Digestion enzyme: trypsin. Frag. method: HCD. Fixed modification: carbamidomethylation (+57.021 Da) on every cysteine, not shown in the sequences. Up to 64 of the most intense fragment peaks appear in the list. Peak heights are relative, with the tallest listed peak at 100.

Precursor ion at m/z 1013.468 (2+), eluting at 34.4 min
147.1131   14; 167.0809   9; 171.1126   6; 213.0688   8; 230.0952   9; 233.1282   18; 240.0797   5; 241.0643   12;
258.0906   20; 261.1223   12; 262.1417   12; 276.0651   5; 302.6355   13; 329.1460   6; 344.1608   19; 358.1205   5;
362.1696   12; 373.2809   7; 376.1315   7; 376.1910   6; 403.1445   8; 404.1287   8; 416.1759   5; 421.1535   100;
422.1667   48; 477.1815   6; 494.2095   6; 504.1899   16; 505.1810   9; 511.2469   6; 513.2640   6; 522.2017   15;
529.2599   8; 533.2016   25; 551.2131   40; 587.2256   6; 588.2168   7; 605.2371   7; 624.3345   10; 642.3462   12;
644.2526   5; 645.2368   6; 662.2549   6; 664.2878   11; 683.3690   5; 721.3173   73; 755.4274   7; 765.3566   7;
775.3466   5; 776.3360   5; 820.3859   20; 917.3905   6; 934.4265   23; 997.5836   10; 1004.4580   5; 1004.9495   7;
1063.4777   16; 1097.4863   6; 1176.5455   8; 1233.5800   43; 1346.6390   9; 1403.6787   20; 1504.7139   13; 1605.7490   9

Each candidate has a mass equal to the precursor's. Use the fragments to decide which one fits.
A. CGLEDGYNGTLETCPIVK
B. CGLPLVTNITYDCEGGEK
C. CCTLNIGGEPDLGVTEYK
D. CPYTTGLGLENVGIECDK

Answer: D
The b and y ion matches total 1 for A, 1 for B, 1 for C and 18 for D.

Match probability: 99%
Peaks accounted for: 421.1535: b3; 721.3173: y6; 422.1667: y3; 1233.5800: y11; 551.2131: y4; 533.2016: y4-H2O; 934.4265: y8; 1403.6787: y13; 258.0906: b2; 820.3859: y7; 344.1608: internal-PYT-H2O; 233.1282: internal-PY-CO; 504.1899: b4-H2O; 1063.4777: y9; 522.2017: b4; 147.1131: y1; 1504.7139: y14; 261.1223: internal-PY; 362.1696: internal-PYT; 262.1417: y2; 664.2878: y5; 1605.7490: y15; 230.0952: a2; 1346.6390: y12; 1176.5455: y10; 403.1445: b3-H2O; 605.2371: b5-H2O; 1004.9495: parent-NH3++; 171.1126: internal-GL; 494.2095: a4; 662.2549: b6-H2O; 917.3905: y8-NH3; 276.0651: internal-CD; 775.3466: b7-H2O; 1004.4580: parent-H2O++; 240.0797: b2-H2O